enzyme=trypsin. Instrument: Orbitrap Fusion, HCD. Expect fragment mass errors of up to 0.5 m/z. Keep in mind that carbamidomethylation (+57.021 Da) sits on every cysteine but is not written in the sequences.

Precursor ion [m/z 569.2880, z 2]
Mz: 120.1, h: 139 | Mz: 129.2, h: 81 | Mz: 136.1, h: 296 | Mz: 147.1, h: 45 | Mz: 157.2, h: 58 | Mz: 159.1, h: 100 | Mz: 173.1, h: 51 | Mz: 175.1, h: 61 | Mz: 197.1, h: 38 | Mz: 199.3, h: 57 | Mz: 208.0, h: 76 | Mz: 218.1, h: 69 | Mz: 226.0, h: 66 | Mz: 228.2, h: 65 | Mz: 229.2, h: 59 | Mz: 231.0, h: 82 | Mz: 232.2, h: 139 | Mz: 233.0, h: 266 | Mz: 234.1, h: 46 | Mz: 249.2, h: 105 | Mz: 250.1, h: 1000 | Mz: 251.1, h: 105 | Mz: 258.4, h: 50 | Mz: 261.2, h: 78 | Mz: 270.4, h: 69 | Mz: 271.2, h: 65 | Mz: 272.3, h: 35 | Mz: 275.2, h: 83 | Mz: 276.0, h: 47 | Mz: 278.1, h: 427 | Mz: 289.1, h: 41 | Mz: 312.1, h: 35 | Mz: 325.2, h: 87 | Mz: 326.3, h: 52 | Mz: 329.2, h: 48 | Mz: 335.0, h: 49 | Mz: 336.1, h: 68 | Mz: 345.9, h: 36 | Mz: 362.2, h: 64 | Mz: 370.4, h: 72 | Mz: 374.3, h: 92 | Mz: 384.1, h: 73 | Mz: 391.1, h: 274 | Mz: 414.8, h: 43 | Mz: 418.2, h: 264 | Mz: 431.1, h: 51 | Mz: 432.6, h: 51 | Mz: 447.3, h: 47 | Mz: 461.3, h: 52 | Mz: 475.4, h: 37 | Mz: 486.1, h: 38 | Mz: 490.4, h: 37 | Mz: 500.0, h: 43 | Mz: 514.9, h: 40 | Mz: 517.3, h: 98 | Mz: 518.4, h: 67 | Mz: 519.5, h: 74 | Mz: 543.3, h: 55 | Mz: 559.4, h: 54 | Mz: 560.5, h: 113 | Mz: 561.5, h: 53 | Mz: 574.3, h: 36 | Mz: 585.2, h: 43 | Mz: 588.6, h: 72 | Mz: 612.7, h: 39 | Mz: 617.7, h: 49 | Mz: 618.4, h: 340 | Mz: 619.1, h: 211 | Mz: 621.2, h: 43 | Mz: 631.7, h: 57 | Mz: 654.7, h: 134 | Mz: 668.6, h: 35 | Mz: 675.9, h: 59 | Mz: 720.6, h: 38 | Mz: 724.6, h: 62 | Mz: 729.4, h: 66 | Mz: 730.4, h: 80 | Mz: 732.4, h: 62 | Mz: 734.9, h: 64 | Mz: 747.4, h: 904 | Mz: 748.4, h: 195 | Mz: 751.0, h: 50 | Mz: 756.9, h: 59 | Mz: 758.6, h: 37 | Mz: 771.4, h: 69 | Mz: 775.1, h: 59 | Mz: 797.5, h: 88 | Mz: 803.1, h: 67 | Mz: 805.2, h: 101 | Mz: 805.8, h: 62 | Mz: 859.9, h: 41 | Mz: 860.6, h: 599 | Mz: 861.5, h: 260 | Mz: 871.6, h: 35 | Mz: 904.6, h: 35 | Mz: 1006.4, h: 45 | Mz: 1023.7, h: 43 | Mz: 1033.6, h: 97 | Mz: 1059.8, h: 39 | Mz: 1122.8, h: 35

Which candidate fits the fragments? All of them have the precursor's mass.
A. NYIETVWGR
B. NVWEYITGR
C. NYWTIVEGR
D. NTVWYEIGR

A - NYIETVWGR. Matched b and y fragment ions: 14 for A, 4 for B, 7 for C and 4 for D.

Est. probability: 99%
Annotation: 136.1 = immonium Y; 157.2 = y_1-H2O; 159.1 = immonium W; 175.1 = y_1; 232.2 = y_2; 250.1 = a_2; 261.2 = b_2-NH3; 278.1 = b_2; 374.3 = b_3-NH3 or y_6^2; 391.1 = b_3; 418.2 = y_3; 517.3 = y_4; 560.5 = precursor-H2O^2; 618.4 = y_5; 621.2 = b_5; 729.4 = y_6-H2O; 730.4 = y_6-NH3; 747.4 = y_6; 748.4 = y_6 isotope; 860.6 = y_7; 861.5 = y_7 isotope